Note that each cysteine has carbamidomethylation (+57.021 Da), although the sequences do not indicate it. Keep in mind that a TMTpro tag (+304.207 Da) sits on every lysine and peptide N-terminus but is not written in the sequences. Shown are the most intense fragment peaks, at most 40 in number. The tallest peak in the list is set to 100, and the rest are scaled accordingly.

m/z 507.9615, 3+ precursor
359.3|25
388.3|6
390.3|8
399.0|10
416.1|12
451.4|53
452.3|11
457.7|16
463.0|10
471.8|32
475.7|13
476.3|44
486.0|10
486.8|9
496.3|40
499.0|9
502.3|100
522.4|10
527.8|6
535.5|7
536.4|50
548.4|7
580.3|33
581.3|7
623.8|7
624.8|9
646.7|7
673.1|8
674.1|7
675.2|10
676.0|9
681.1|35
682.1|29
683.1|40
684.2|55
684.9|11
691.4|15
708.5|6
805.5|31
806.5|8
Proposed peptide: VMGVNHEK [near certain]
Error: -0.2 ppm
Share of listed intensity explained: 48%
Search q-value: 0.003
Protein: Glyceraldehyde-3-phosphate dehydrogenase (GAPDH, P04406)
Protein positions: 132-139
Precursor neutral mass: 1520.863 Da
Specificity: one end was not made by the enzyme
Peak assignments:
* 359.3 = y3(2+)
* 416.1 = y4(2+)
* 451.4 = y1
* 452.3 = y1 iso1
* 463.0 = b6-H2O(2+)
* 471.8 = b6(2+)
* 502.3 = parent-H2O(3+)
* 535.5 = b2
* 536.4 = b7(2+)
* 580.3 = y2
* 581.3 = y2 iso1
* 691.4 = b4
* 805.5 = b5
* 806.5 = b5 iso1

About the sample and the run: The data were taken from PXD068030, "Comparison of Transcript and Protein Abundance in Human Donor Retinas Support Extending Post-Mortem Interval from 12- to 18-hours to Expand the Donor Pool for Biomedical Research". The sample analysed here came from Homo sapiens. Experimental condition: material: retina (macular punch inferior to fovea); mixed in multiplex: post-mortem interval 12 h and 18 h, 7 donors; fraction: high pH fraction 25% acetonitrile. Protein digestion was performed with trypsin. Acquisition: CID on Orbitrap Eclipse. Fragments were measured at unit resolution, so match them within 0.5 m/z.